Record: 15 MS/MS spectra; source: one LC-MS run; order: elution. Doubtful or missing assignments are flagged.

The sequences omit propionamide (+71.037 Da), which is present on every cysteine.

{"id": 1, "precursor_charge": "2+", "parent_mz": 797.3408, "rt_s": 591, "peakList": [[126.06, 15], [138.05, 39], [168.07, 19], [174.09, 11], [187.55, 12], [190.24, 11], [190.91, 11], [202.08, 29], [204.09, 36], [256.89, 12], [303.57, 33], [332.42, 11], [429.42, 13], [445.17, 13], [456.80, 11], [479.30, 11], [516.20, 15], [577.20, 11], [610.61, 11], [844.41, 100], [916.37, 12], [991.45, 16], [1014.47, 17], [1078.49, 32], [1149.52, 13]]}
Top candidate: NSDQASM(+15.99)PDNTAAQK 90%
Fragment annotation: a2 = 174.09 | b2 = 202.08 | b4 = 445.17 | b5 = 516.20 | y8 = 844.41 | y9 = 991.45 | y10 = 1078.49 | y11 = 1149.52

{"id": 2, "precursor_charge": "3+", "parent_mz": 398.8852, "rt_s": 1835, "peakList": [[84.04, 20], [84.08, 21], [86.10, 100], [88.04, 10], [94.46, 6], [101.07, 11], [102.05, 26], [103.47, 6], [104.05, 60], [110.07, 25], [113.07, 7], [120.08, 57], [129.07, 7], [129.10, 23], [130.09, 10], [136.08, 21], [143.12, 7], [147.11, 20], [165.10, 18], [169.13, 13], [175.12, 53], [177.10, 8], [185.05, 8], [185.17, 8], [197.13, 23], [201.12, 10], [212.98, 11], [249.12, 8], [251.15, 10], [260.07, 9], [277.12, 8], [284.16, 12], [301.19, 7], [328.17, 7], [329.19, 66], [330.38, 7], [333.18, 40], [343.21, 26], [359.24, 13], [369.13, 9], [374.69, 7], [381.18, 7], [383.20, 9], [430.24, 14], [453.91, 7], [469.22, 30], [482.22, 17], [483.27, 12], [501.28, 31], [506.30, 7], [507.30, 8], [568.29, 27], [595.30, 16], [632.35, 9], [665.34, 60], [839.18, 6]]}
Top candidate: GCHLLVATPGR 99%
Fragment annotation: imm L/I = 86.10 | imm H = 110.07 | y3²⁺ = 165.10 | y1 = 175.12 | y3 = 329.19 | b3 = 369.13 | b7²⁺ = 383.20 | y4 = 430.24 | b4 = 482.22 | y5-H2O = 483.27 | y5 = 501.28 | b5 = 595.30

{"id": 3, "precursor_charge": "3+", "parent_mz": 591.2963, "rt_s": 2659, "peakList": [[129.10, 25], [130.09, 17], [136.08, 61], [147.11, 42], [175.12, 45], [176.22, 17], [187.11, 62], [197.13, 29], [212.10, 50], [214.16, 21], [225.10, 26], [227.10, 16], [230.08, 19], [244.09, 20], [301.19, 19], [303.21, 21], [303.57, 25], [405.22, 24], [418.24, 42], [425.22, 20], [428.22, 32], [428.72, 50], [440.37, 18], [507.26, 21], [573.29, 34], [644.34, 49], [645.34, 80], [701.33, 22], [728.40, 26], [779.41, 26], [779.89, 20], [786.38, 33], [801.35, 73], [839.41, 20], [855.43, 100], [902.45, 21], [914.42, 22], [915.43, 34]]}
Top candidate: DVGRPNFEEGGPVSVGR 90%
Fragment annotation: y1 = 175.12 | a2 = 187.11 | int. GGP = 212.10 | y4 = 418.24 | b4 = 428.22 | b5-H2O = 507.26 | y8 = 728.40 | y15²⁺ = 779.41 | b7 = 786.38 | b8 = 915.43
Further peaks fit a co-eluting peptide: HSTVFDNLPNPEDRK, charge 3, m/z 590.29; its peaks: y1 = 147.11 | b2 = 225.10 | y2 = 303.21 | b4 = 425.22 | y5 = 644.34 | b7 = 801.35 | y7 = 855.43

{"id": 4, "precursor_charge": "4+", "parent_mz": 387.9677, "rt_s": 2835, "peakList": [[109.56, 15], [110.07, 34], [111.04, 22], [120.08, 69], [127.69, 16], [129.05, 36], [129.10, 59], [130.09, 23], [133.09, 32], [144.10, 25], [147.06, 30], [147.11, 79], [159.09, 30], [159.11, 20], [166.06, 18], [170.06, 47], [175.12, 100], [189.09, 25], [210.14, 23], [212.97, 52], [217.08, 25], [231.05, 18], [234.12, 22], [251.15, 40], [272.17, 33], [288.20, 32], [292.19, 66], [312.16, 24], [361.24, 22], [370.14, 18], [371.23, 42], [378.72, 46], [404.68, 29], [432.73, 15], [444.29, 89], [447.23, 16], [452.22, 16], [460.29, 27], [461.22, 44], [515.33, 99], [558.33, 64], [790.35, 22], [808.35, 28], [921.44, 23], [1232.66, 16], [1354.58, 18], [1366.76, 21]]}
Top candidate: KHQDPDSLIAGVIR 90%
Fragment annotation: imm H = 110.07 | y1 = 175.12 | y2 = 288.20 | b7²⁺ = 404.68 | y4 = 444.29 | b8-H2O²⁺ = 452.22 | b8²⁺ = 461.22 | y5 = 515.33 | b7-H2O = 790.35 | b7 = 808.35 | b8 = 921.44

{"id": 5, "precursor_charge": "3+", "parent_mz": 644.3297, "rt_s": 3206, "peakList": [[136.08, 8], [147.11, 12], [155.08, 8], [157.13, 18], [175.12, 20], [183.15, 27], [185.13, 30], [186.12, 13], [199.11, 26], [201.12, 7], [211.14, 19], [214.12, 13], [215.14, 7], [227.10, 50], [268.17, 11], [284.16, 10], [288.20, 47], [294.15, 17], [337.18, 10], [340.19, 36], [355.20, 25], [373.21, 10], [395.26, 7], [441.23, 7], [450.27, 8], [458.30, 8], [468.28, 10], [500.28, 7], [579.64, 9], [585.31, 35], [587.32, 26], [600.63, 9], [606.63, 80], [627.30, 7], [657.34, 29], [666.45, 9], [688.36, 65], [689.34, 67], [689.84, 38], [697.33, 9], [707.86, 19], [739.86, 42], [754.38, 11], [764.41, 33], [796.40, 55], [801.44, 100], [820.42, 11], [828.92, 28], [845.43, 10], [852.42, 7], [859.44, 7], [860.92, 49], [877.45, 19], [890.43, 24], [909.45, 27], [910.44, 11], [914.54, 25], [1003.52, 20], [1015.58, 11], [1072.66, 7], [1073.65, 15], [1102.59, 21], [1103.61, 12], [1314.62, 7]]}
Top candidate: LPELTPAERDDLSSIM(+15.99)K 90%
Fragment annotation: y1 = 147.11 | a2 = 183.15 | b2 = 211.14 | y2 = 294.15 | b3 = 340.19 | int. PELT = 441.23 | y16³⁺ = 606.63 | y12-CH4SO²⁺ = 657.34 | y12²⁺ = 689.34 | y13-CH4SO²⁺ = 707.86 | y13²⁺ = 739.86 | y14-CH4SO²⁺ = 764.41 | y14²⁺ = 796.40 | y15-CH4SO²⁺ = 828.92 | y15²⁺ = 860.92 | y16-CH4SO²⁺ = 877.45 | y16²⁺ = 909.45
Further peaks fit a co-eluting peptide: IASTILTSPDLR, charge 2, m/z 643.87; its peaks: y1 = 175.12 | b2 = 185.13 | y2 = 288.20 | b4 = 373.21 | y4 = 500.28 | y5 = 587.32 | y6 = 688.36 | y7 = 801.44 | y8 = 914.54 | y9 = 1015.58

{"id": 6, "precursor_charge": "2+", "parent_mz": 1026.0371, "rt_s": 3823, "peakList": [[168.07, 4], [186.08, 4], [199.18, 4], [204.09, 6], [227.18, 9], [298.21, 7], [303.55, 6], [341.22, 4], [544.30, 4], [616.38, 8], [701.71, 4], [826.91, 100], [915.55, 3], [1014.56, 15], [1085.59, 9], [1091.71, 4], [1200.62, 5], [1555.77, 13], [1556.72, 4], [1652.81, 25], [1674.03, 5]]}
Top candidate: ILATPPEEDAPSVDITNIR 90%
Fragment annotation: a2 = 199.18 | b2 = 227.18 | b3 = 298.21 | y5 = 616.38 | y15²⁺ = 826.91 | y9 = 1014.56 | y10 = 1085.59 | y11 = 1200.62 | y14 = 1555.77 | y15 = 1652.81

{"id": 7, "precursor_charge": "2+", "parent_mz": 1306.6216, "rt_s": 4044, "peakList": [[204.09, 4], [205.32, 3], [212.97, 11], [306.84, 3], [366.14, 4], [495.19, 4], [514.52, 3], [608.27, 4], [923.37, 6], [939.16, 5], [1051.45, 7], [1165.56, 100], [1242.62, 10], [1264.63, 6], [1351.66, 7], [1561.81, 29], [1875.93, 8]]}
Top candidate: FAM(+15.99)ELEGEQPLSVPPSTNSMLYR 90%
Fragment annotation: b3 = 366.14 | b4 = 495.19 | b5 = 608.27 | b8 = 923.37 | b9 = 1051.45 | y10 = 1165.56 | y11 = 1264.63 | y12 = 1351.66 | y14 = 1561.81 | y17 = 1875.93

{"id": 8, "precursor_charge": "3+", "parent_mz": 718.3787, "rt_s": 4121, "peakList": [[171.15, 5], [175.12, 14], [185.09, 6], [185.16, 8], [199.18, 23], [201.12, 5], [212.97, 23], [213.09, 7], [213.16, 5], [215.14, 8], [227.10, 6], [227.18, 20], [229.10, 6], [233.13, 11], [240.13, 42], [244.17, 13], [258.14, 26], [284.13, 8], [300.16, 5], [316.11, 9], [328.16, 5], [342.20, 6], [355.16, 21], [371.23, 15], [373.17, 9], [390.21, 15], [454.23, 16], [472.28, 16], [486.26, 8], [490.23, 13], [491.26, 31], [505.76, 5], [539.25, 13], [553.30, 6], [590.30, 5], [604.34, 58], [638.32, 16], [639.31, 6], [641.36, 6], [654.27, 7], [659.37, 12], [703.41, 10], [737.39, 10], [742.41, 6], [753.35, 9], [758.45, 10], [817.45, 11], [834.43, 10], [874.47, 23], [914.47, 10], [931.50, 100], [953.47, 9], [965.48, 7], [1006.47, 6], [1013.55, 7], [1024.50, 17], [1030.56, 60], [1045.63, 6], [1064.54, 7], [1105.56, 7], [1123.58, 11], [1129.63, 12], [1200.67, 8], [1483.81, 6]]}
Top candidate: GSILDPSPDAAVVGGNVLTSQR 99%
Fragment annotation: y1 = 175.12 | int. PS = 185.09 | int. VL-CO = 185.16 | int. IL-CO = 199.18 | int. SI = 201.12 | int. DP = 213.09 | int. VL = 213.16 | int. LT = 215.14 | int. IL = 227.18 | int. GGN = 229.10 | b3-H2O = 240.13 | b3 = 258.14 | int. PDA = 284.13 | int. VGGN = 328.16 | int. ILD = 342.20 | int. PDAA = 355.16 | b4 = 371.23 | y3 = 390.21 | int. PDAAV = 454.23 | b5 = 486.26 | y4 = 491.26 | int. PSPDAA = 539.25 | int. PDAAVV = 553.30 | y5 = 604.34 | y6 = 703.41 | y15²⁺ = 742.41 | y7 = 817.45 | y17²⁺ = 834.43 | y8 = 874.47 | y9-NH3 = 914.47 | y9 = 931.50 | b10 = 953.47 | b11-H2O = 1006.47 | y10-NH3 = 1013.55 | b11 = 1024.50 | y10 = 1030.56 | b12-H2O = 1105.56 | b12 = 1123.58 | y11 = 1129.63 | y12 = 1200.67 | y15 = 1483.81

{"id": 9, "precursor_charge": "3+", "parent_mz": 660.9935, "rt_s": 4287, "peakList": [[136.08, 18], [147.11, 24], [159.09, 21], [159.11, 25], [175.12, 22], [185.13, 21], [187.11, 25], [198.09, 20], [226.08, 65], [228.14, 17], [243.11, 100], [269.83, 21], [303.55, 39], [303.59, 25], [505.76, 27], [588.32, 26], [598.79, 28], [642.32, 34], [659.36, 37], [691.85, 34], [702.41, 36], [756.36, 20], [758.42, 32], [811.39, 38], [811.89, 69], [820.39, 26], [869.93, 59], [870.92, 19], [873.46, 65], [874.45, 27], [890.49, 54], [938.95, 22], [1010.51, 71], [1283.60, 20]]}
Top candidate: NQVQEVSWHDVAGWLGR 99%
Fragment annotation: imm W = 159.09 | int. VS-CO = 159.11 | y1 = 175.12 | int. VS = 187.11 | b2-NH3 = 226.08 | b2 = 243.11 | y9²⁺ = 505.76 | y5 = 588.32 | y10²⁺ = 598.79 | y11²⁺ = 642.32 | y6 = 659.36 | y12²⁺ = 691.85 | y13²⁺ = 756.36 | y7 = 758.42 | y14-H2O²⁺ = 811.39 | y14-NH3²⁺ = 811.89 | y14²⁺ = 820.39 | y15²⁺ = 869.93 | y8 = 873.46 | y9 = 1010.51 | y11 = 1283.60

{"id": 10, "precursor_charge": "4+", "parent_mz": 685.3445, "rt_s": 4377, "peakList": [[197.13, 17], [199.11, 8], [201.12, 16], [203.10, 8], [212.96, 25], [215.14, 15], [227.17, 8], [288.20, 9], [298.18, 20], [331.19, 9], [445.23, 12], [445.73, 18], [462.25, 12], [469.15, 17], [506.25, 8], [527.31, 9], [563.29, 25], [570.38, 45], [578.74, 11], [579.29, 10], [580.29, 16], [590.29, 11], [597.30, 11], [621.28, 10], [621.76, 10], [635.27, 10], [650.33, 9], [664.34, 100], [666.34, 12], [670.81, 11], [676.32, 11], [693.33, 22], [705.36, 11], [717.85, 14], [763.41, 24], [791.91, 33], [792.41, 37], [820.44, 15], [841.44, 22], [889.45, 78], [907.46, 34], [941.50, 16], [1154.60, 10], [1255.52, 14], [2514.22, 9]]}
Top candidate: LTTPTYGDLNHLVSATM(+15.99)SGVTTCLR 90%
Fragment annotation: b2-H2O = 197.13 | int. TP = 199.11 | int. VT = 201.12 | b2 = 215.14 | y2 = 288.20 | b3-H2O = 298.18 | y3-NH3 = 445.23 | y8-NH3²⁺ = 445.73 | y3 = 462.25 | y4 = 563.29 | y5 = 664.34 | y6 = 763.41 | b15²⁺ = 792.41 | y7 = 820.44 | y8-H2O = 889.45 | y8 = 907.46

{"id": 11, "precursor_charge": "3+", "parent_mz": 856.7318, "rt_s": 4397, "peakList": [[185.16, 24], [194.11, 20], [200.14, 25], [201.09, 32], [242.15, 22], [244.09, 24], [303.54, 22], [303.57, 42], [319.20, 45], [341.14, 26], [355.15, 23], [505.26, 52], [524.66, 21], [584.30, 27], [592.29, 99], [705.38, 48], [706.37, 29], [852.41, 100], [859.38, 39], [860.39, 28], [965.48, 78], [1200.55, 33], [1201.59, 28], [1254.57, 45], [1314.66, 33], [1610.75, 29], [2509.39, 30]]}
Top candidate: AETSDVANAVLDGADCIM(+15.99)LSGETAK 90%
Fragment annotation: y2-H2O = 200.14 | b2 = 201.09 | int. DGA = 244.09 | y3 = 319.20 | y5 = 505.26 | y6 = 592.29 | y7 = 705.38 | y8 = 852.41 | b9 = 859.38 | y11 = 1254.57 | y15 = 1610.75

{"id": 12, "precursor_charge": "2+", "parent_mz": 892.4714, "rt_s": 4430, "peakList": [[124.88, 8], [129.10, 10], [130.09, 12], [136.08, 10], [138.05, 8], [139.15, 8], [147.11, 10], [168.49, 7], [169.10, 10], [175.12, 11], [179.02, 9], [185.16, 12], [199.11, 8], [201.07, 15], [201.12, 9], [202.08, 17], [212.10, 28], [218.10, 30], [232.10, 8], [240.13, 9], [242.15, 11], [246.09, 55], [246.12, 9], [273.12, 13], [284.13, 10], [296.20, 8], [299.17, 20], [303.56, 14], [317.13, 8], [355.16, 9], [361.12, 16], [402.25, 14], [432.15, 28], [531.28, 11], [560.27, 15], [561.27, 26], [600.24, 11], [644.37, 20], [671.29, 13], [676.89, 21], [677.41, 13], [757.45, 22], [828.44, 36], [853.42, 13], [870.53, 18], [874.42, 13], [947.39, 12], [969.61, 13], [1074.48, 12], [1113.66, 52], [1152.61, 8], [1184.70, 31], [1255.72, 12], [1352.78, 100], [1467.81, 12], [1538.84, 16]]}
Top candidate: ACADPAAGSVILLENLR 99%
Fragment annotation: int. PA = 169.10 | y1 = 175.12 | a2 = 218.10 | int. PAA = 240.13 | b2 = 246.09 | int. ADP = 284.13 | b3 = 317.13 | int. ADPA = 355.16 | int. CAD = 361.12 | y3 = 402.25 | b4 = 432.15 | y4 = 531.28 | b6 = 600.24 | y5 = 644.37 | b7 = 671.29 | y13²⁺ = 676.89 | y6 = 757.45 | y7 = 870.53 | y8 = 969.61 | y10 = 1113.66 | y11 = 1184.70 | y12 = 1255.72 | y13 = 1352.78 | y14 = 1467.81 | y15 = 1538.84

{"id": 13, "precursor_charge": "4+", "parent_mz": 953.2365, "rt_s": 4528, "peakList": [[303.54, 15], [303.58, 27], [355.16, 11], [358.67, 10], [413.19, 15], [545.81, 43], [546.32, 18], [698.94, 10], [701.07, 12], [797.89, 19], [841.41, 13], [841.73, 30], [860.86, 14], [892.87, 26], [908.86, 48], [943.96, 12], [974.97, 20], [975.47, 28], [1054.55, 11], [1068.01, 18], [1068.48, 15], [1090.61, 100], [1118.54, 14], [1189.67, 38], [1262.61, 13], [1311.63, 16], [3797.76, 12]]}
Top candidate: FQHFATQAIHVGQEPEQWTSQAVVPPISLSTTFK 60%
Fragment annotation: int. QEP = 355.16 | b3 = 413.19 | y10²⁺ = 545.81 | b14²⁺ = 797.89 | b22³⁺ = 841.41 | b17²⁺ = 974.97 | b17²⁺+i = 975.47 | b18²⁺ = 1068.01 | y10 = 1090.61 | b19²⁺ = 1118.54 | y11 = 1189.67

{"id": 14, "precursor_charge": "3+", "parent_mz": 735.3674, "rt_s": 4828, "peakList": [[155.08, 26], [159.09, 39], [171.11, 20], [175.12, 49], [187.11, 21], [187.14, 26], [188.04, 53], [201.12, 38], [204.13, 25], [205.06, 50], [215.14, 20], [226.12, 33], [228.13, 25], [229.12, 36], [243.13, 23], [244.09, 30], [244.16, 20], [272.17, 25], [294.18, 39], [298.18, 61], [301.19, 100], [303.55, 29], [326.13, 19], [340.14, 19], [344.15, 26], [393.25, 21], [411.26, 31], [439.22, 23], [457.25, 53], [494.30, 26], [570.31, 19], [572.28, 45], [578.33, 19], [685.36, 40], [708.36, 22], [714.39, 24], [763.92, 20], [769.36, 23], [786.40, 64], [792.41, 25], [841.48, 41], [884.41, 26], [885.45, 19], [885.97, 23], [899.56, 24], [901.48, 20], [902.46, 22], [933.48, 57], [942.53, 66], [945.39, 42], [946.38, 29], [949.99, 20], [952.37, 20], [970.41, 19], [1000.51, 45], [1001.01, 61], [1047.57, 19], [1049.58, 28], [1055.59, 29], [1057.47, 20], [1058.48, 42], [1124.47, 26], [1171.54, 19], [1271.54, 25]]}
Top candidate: GM(+15.99)TENEVEDKLTSFITVFK 99%
Fragment annotation: b2 = 205.06 | y2 = 294.18 | y3 = 393.25 | y4 = 494.30 | y12²⁺ = 714.39 | y13²⁺ = 763.92 | y7 = 841.48 | y15²⁺ = 885.45 | y8 = 942.53 | y16²⁺ = 949.99 | y17²⁺ = 1000.51 | y17²⁺+i = 1001.01 | y9 = 1055.59
Further peaks fit a co-eluting peptide: EVDILISTALIPGK, charge 2, m/z 734.94; its peaks: y2 = 204.13 | b2 = 229.12 | y3 = 301.19 | b3 = 344.15 | b5 = 570.31 | y9 = 899.56

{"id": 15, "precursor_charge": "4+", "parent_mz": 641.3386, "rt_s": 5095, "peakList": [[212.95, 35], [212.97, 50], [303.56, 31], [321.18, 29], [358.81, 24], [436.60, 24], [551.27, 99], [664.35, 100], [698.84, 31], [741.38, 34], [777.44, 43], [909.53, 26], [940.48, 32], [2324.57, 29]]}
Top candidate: LSVSSDTVQHGVEGLIYLLTESSK 90%
Fragment annotation: y3 = 321.18 | y5 = 551.27 | y6 = 664.35 | b14²⁺ = 698.84 | y7 = 777.44 | y8 = 940.48

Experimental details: The sample was taken from Bos taurus. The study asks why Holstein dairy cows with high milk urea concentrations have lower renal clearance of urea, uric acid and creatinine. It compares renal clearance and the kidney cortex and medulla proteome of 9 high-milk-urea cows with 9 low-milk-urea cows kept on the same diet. Conditions of this sample: strain: German Holstein; material: kidney cortex and medulla; medium: total mixed ration, 15% crude protein. Proteolysis was carried out with trypsin. Measurements were performed with Q Exactive HF as the instrument.